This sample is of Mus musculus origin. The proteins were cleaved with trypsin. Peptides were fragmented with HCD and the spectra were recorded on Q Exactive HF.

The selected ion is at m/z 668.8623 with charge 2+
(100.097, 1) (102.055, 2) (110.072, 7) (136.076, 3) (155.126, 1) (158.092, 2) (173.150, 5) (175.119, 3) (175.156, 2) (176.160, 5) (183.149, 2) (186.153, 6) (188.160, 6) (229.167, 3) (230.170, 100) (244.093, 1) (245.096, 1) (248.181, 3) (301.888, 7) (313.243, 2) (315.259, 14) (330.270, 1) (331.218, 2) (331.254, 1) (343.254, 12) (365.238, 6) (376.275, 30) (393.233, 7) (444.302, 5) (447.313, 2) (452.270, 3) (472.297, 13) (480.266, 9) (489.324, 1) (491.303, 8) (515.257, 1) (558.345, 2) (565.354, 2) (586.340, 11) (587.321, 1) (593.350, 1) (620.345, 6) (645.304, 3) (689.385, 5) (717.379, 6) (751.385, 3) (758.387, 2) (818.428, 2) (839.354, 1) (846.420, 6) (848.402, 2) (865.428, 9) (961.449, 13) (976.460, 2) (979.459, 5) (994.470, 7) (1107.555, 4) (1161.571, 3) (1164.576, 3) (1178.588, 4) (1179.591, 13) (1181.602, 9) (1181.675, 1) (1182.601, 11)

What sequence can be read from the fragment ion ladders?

The precursor, m/z 668.8623 with charge state 2+, has neutral mass 1335.710 Da.

From a start of water plus a proton (19.018), the y ions read from the C-terminal end:
y1 376.275: +357.257 = K(+229.16)
y2 491.303: +115.028 = D
y3 620.345: +129.042 = E
y4 751.385: +131.040 = M
y5 865.428: +114.043 = N
y6 994.470: +129.042 = E
From the end of the y ladder to the whole peptide (MH+): 342.25 = L/I with the terminal +229.16

b fragments, read from the N-terminus, starting with one proton (1.007):
b1 343.254: +342.247 = L/I with the terminal +229.16
b2 472.297: +129.043 = E
b3 586.340: +114.043 = N
b4 717.379: +131.039 = M
b5 846.420: +129.041 = E
b6 961.449: +115.029 = D
Subtract the last b ion from the whole peptide (MH+, less water): 357.26 = K(+229.16)

The peptide [+229.1629]-IENMEDK[+229.1629] is the match, with a theoretical mass of 1335.711 Da. The masses do not tell L from I, so that choice is not read from the ladders.

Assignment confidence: almost certain, 99%
Assigned peaks: immonium E (102.06) | cleaved tag (230.17) | a1 (315.26) | b1 (343.25) | y1 (376.28) | a2 (444.30) | b2 (472.30) | y2 (491.30) | a3 (558.35) | b3 (586.34) | y3 (620.35) | a4 (689.39) | b4 (717.38) | y4 (751.39) | a5 (818.43) | b5 (846.42) | y5-NH3 (848.40) | y5 (865.43) | b6 (961.45) | y6-H2O (976.46) | y6 (994.47)